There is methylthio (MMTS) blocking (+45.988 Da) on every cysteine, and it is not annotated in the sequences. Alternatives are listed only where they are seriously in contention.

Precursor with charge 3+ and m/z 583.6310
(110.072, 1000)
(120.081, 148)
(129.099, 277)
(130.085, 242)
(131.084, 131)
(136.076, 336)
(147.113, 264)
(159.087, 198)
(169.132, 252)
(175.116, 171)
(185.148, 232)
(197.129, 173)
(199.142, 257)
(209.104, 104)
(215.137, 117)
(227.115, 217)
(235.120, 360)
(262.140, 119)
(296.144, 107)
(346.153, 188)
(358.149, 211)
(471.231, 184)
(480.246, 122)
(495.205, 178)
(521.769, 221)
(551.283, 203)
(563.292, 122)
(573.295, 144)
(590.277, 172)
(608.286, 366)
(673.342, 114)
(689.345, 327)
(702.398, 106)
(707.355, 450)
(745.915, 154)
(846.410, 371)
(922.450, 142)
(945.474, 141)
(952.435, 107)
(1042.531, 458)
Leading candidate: HPEMLVPVSAHAAFDK - 99%
Formula: C79H121N21O22S
Precursor mass error: -0.2 ppm
Intensity explained: 67%
Bonds covered: 10 of 15
Precursor neutral mass: 1747.871 Da
Order not fixed by the main ion series: H1-P2, E3-M4, S9-H11, A13-F14
Labelled peaks:
* 110.072 = imm(H)
* 120.081 = imm(F)
* 130.085 = y1-NH3
* 147.113 = y1
* 169.132 = internal-VP-CO
* 197.129 = internal-VP
* 209.104 = internal-AH
* 235.120 = b2
* 262.140 = y2
* 346.153 = b3-H2O
* 471.231 = internal-PEML
* 480.246 = y4
* 495.205 = b4
* 521.769 = y10++
* 551.283 = y5
* 563.292 = internal-PVSAHA
* 590.277 = b5-H2O
* 608.286 = b5
* 689.345 = b6-H2O
* 707.355 = b6
* 846.410 = y8
* 945.474 = y9
* 1042.531 = y10

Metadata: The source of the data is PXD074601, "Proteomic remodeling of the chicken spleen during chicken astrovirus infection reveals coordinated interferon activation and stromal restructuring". Species sampled: Gallus gallus. Recorded for this sample: strain: specific-pathogen-free White Leghorn; material: spleen; time: 4 days post-infection. Proteins were proteolysed with trypsin. Acquisition instrument: Q Exactive.